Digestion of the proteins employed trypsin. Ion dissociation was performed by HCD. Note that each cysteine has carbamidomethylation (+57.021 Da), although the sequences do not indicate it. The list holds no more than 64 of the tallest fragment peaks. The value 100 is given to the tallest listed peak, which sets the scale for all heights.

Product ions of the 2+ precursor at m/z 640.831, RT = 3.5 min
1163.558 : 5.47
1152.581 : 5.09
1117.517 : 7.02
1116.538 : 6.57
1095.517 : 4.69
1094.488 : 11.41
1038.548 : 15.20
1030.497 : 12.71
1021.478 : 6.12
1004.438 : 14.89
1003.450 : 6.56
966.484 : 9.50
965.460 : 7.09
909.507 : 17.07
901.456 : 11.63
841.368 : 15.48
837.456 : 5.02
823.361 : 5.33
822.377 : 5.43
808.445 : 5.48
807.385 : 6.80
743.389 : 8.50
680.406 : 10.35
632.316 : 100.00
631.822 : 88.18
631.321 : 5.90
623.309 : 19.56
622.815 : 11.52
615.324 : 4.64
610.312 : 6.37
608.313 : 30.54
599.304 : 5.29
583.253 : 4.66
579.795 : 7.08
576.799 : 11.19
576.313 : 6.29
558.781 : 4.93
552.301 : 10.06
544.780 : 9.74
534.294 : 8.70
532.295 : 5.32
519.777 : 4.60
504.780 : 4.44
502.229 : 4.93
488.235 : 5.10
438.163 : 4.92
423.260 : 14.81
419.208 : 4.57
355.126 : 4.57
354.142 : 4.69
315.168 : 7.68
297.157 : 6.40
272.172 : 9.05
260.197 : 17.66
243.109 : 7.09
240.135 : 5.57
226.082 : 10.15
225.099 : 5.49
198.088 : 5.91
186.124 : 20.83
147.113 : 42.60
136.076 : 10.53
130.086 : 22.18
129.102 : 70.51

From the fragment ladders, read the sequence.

The neutral mass of the precursor (m/z 640.831, 2+) is 1279.647 Da.

y fragments, read from the C-terminus, starting with one water and one proton (19.018):
y1 147.113: +128.095 = K
y2 260.197: +113.084 = L/I
y3 423.260: +163.063 = Y
y4 552.301: +129.041 = E
y5 680.406: +128.105 = K
y7 909.507: +229.101 = a gap (could be Q + T, in either order)
y8 1038.548: +129.041 = E
y9 1152.581: +114.033 = N
Whole peptide (MH+) minus the last y ion: 128.07 = Q

The steps fix QNE<229.101>KEYLK, where a mass stands for residues that they leave open. L stands for leucine or isoleucine, which have the same mass.

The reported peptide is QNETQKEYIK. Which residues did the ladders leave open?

TQ accounts for the 229.101 gap (calc. 229.106).
Calculated mass 1279.641 Da; observed 1279.647 Da.

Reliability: confident
Assignments:
129.102: y_1-H2O
130.086: y_1-NH3
136.076: imm Y
147.113: y_1
225.099: b_2-H2O
226.082: b_2-NH3
243.109: b_2
260.197: y_2
354.142: b_3-H2O
355.126: b_3-NH3
423.260: y_3
502.229: b_8-H2O^2+
519.777: y_8^2+
534.294: y_4-H2O
552.301: y_4
576.799: y_9^2+
583.253: b_5-H2O
631.822: prec-H2O^2+
632.316: prec-NH3^2+
680.406: y_5
841.368: b_7-NH3
909.507: y_7
1003.450: b_8-H2O
1004.438: b_8-NH3
1038.548: y_8
1116.538: b_9-H2O
1117.517: b_9-NH3
1152.581: y_9